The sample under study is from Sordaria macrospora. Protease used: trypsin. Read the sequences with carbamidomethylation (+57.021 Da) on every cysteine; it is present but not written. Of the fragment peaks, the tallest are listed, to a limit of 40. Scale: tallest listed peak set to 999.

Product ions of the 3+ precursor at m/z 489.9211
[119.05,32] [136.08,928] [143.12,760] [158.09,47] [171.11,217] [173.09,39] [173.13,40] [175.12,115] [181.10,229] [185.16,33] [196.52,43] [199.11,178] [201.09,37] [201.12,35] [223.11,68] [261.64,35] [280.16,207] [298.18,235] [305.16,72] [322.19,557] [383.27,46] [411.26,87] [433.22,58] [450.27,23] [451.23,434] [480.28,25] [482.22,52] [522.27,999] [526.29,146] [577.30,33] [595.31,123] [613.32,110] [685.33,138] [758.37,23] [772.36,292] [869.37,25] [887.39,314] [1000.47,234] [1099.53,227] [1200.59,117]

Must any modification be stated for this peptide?
No, nothing to report.

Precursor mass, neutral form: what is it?
Taking the proton mass 1.00728 off the m/z and then multiplying by 3 gives 1466.741 Da.

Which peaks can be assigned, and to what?
522.27 y4
136.08 Imm-Y
143.12 a2
322.19 y2
451.23 y3
887.39 y7
772.36 y6
298.18 internal PTV
1000.47 y8
181.10 internal PT-H2O
1099.53 y9
171.11 b2
280.16 internal PTV-H2O
199.11 internal PT
526.29 internal PTVID
685.33 y5
1200.59 y10
175.12 y1
613.32 internal PTVIDS
411.26 internal IPTV
305.16 y2-NH3
433.22 y3-H2O
158.09 y1-NH3
173.13 internal TV-CO
173.09 internal AE-CO
201.09 internal AE
261.64 y4++
201.12 internal TV
450.27 b5-H2O

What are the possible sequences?
GIPTVIDSYAEFR (confident, 99%)

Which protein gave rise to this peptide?
Glycosyl transferase family 1 domain-containing protein (SMACR_05699, A0A8S8ZNX9), residues 645 to 657.